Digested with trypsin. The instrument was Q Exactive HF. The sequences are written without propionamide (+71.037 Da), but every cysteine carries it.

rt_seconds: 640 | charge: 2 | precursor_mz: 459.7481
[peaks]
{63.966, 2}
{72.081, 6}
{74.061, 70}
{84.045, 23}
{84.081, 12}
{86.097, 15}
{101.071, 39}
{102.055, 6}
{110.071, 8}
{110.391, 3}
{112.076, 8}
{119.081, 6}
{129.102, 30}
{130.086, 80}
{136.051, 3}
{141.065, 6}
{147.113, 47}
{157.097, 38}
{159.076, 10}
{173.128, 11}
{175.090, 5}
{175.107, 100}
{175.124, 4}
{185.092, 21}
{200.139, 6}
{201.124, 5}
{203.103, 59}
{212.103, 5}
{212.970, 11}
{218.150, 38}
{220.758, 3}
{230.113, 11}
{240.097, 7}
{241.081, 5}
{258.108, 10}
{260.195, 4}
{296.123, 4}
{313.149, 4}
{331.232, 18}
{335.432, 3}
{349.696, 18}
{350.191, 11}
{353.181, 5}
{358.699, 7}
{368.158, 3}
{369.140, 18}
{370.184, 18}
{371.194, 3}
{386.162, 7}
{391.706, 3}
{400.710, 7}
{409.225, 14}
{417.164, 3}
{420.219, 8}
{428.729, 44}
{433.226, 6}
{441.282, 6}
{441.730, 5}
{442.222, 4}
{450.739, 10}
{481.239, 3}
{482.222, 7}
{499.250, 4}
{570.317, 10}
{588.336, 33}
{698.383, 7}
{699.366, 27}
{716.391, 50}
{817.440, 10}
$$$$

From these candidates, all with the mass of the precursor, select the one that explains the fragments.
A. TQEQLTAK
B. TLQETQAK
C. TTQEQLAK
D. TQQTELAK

C.

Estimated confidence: 0.99
Assignments:
175.107: a2
130.086: y1-17
74.061: a1
203.103: b2
716.391: y6
147.113: y1
101.071: Q immonium
218.150: y2
588.336: y5
129.102: y1-18
699.366: y6-17
84.045: E-18 immonium
185.092: b2-18
331.232: y3
349.696: y6-18^2
86.097: L/I immonium
409.225: y7^2
84.081: K-17 immonium
230.113: int TQ
258.108: int QE
817.440: y7
450.739: precursor-18^2
240.097: int QE-18
400.710: y7-17^2
698.383: y6-18
358.699: y6^2
102.055: E immonium
200.139: y2-18
441.282: y4-18
353.181: int EQL-18
212.103: int TQ-18
201.124: y2-17
313.149: b3-18
499.250: int QEQL
371.194: int EQL